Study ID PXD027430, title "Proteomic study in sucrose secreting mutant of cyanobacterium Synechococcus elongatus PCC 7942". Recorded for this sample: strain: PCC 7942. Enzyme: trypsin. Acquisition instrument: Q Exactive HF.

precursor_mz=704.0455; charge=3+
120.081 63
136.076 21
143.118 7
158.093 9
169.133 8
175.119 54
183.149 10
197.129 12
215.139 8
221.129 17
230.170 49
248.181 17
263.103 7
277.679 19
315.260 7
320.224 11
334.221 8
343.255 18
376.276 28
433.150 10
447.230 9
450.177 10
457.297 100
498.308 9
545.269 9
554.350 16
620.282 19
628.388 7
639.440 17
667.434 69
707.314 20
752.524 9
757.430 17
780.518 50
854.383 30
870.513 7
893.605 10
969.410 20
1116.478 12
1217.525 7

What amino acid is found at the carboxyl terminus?
Arginine, R.

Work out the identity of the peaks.
120.081 -> imm(F); 158.093 -> y1-NH3; 175.119 -> y1; 197.129 -> int(LT-H2O); 215.139 -> int(LT); 230.170 -> whole tag; 263.103 -> int(FD); 315.260 -> a1; 343.255 -> b1; 433.150 -> y3-NH3; 450.177 -> y3; 457.297 -> b2; 554.350 -> b3; 620.282 -> y5; 639.440 -> a4; 667.434 -> b4; 707.314 -> y6; 752.524 -> a5; 780.518 -> b5; 854.383 -> y7; 893.605 -> b6; 969.410 -> y8; 1116.478 -> y9; 1217.525 -> y10

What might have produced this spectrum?
(tmt)-INPLLLTFDFSGIC(cam)DR [99%]

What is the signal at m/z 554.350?
At m/z 554.350 the ion is b3, which denotes the first 3 residues (INP), charge 1+.

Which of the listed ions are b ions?
b1, b2, b3, b4, b5 and b6.

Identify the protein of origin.
DUF3747 domain-containing protein (Synpcc7942_1338, Q31NK1), residues 80 to 95 (other genes whose proteins hold it: 1).

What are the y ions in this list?
y1, y3, y5, y6, y7, y8, y9 and y10.